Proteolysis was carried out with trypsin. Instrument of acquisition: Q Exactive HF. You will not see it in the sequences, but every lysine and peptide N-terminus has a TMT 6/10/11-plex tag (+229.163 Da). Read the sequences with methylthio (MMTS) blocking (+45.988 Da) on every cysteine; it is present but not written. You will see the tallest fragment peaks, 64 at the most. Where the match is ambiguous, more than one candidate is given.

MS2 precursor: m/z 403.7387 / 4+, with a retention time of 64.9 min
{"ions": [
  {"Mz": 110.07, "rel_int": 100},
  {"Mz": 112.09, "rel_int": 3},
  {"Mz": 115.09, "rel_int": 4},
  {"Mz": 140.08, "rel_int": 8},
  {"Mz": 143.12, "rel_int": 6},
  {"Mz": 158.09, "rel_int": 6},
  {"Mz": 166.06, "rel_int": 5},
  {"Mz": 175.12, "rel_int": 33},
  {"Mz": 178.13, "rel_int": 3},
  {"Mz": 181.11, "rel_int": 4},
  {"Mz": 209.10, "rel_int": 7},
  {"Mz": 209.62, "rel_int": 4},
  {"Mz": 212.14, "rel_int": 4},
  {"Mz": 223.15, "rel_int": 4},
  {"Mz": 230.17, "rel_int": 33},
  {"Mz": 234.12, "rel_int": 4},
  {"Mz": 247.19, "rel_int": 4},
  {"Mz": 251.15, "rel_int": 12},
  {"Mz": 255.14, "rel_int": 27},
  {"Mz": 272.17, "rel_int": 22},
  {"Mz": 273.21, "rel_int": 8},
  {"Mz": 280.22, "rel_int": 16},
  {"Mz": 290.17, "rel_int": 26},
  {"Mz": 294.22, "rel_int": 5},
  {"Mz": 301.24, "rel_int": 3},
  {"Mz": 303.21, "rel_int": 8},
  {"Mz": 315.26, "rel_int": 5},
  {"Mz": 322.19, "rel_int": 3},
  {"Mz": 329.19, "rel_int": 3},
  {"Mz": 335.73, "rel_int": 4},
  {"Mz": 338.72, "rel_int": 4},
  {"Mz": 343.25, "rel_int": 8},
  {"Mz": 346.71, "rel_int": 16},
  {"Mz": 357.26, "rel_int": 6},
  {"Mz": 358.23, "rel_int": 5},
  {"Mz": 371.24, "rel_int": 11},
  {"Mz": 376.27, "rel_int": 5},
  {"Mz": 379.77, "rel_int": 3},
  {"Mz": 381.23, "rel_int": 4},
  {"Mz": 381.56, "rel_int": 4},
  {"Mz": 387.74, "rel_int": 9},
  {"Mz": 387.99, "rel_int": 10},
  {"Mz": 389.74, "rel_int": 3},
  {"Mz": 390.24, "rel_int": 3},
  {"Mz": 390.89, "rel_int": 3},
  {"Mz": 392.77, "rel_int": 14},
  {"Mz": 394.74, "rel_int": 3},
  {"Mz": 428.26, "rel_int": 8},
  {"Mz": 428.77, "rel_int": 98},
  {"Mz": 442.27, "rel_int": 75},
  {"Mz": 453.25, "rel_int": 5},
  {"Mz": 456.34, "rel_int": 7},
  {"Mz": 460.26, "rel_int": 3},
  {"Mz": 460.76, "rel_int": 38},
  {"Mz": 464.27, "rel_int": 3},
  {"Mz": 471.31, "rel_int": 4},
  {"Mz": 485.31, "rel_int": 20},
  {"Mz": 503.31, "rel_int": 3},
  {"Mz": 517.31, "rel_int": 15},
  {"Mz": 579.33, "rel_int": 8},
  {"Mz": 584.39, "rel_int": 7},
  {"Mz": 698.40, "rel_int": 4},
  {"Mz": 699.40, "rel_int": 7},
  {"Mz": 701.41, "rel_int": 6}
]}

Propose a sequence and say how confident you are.
KM(+15.99)ADLHAVPR
Estimated probability: 0.99

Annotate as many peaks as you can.
Imm-H 110.07, Imm-R-NH3 112.09, y1-NH3 158.09, y1 175.12, internal-HA-CO 181.11, internal-HA 209.10, internal-LH-CO 223.15, tag ion 230.17, internal-LH 251.15, y2-NH3 255.14, y2 272.17, y5²⁺ 290.17, b1²⁺ 294.22, internal-LHA 322.19, y6²⁺ 346.71, y3 371.24, precursor-CH4SO⁴⁺ 387.74, precursor-CH4SO⁴⁺+i 387.99, b6³⁺ 390.89, y4 442.27, b4²⁺ 460.76, b5²⁺ 517.31, y5 579.33